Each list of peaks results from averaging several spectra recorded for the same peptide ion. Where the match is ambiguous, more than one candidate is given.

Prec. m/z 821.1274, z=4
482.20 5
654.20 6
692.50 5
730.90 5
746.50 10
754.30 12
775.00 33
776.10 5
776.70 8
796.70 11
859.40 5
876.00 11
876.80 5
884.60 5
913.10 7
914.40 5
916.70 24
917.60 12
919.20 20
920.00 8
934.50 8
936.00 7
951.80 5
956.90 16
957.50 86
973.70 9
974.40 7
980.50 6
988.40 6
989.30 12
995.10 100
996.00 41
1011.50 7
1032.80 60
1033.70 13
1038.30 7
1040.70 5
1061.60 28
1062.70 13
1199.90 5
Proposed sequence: VSILDENIAHDDKPGLYFHEEYVDM[+15.9949]C[+57.0215]R, 0.99
PTMs: oxidation on M25 and carbamidomethylation on C26
Theoretical neutral mass: 3280.4805 Da
Explained intensity: 55%
Protein: Threonine--tRNA ligase (thrS, P0A8M3)
Residues: 157-183
Protein's organism: Escherichia coli
Residues the ladder does not order: D5-E6, N7-I8, A9-D11, P14-E20, E21-D24, M25-R27
Ions assigned:
995.10: y24^3
957.50: y23^3
1032.80: y25^3
1061.60: y26^3
916.70: y14^2
754.30: b7-17
876.00: y21^3
1038.30: y16^2
980.50: y15^2
654.20: y15^3
988.40: y7
482.20: y3
884.60: b8

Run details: The sample comes from Escherichia coli. Dissociation method: CID. Fragments were measured at unit resolution, so match them within 0.5 m/z.